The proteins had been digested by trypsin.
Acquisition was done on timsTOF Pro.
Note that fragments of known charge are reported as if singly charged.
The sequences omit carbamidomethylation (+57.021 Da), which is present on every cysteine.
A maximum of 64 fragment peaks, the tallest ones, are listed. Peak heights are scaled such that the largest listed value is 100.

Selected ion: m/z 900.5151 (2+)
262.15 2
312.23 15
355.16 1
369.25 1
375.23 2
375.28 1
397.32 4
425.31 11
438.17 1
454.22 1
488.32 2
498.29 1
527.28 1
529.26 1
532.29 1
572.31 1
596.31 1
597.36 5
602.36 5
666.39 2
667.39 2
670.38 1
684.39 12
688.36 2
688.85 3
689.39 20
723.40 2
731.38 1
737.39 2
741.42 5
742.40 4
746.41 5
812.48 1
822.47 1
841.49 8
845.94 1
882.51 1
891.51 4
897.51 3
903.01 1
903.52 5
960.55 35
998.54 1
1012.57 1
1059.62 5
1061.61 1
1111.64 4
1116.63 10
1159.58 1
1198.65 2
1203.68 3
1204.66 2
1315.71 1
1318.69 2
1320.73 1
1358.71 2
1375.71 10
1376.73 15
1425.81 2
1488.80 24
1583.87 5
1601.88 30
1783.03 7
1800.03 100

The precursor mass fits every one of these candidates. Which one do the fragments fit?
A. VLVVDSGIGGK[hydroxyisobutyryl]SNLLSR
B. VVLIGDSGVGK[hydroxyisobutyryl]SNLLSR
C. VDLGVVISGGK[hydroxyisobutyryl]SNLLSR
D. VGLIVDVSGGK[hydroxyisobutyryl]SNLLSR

Best fit: B

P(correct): 90%
Peak annotations:
ion	m/z
y_2	262.15
b_3	312.23
y_3	375.23
b_4	425.31
y_4	488.32
b_6	597.36
y_5	602.36
b_7-H2O	666.39
b_7	684.39
y_13 2+	688.36
y_6	689.39
b_8-H2O	723.40
b_8	741.42
b_9-H2O	822.47
p-H2O 2+	891.51
b_10	897.51
y_7	903.52
y_8	960.55
y_9	1059.62
b_11	1111.64
y_10	1116.63
b_12	1198.65
y_11	1203.68
y_12	1318.69
y_13-NH3	1358.71
y_13	1375.71
y_13 isotope	1376.73
b_14	1425.81
y_14	1488.80
y_15-H2O	1583.87
y_15	1601.88
p	1800.03